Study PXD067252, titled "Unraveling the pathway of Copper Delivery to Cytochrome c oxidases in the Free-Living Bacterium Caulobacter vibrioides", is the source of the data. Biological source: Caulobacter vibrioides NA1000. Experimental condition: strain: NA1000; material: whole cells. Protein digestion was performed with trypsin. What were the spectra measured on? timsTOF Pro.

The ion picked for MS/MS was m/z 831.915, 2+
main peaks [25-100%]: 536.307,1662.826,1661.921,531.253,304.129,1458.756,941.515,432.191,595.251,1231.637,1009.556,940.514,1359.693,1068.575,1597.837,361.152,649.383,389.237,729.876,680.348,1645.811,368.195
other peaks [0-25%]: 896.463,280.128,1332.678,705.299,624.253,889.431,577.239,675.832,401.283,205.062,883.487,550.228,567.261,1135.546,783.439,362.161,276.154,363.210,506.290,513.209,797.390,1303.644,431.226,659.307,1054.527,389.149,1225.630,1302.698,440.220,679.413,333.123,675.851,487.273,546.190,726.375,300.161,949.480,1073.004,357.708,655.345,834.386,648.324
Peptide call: GM(ox)VGAYQGSFIFLEK (prob. 99%)
PTMs: oxidation on M2; Theoretical neutral mass: 1661.8123 Da; Share of listed intensity explained: 49%; Cleavages seen: 11 of 14; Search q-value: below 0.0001; From protein: Lipoprotein (CCNA_01534, A0A0H3C865); Position in protein: 81-95; Taxon: Caulobacter vibrioides; Precursor neutral mass: 1661.815 Da
Annotation: [(205.062, "b2"), (276.154, "y2"), (304.129, "b3"), (361.152, "b4"), (389.237, "y3"), (432.191, "b5"), (531.253, "b6-CH4SO"), (536.307, "y4"), (567.261, "a6"), (577.239, "b6-H2O"), (595.251, "b6"), (649.383, "y5"), (659.307, "b7-CH4SO"), (680.348, "y12²⁺"), (705.299, "b7-H2O"), (729.876, "y13²⁺"), (883.487, "y7"), (940.514, "y8"), (1068.575, "y9"), (1231.637, "y10"), (1302.698, "y11"), (1359.693, "y12"), (1458.756, "y13")]